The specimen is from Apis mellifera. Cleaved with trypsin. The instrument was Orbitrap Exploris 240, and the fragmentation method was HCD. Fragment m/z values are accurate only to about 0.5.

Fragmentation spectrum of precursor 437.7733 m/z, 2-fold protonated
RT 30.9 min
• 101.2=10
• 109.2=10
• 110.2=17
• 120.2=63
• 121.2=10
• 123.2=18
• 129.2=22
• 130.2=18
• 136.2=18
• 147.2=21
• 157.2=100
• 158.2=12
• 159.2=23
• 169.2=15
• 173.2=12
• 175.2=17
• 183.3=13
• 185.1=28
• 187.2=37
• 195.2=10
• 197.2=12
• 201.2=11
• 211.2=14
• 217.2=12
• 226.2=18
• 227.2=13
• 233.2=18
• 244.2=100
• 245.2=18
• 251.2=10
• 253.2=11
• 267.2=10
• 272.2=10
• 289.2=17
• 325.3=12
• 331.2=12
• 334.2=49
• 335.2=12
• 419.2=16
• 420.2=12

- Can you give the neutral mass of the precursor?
  873.532 Da [(m/z − 1.00728) × 2].

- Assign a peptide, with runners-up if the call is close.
  ALSVFIPK
Posterior probability: 95%

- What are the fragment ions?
    244.2 y2 or a3
  157.2 a2
  120.2 F immonium
  185.1 b2
  147.2 y1
  226.2 y2-18
  272.2 b3

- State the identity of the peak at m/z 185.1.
  m/z 185.1 represents b2, namely the first 2 residues (AL), charge 1+.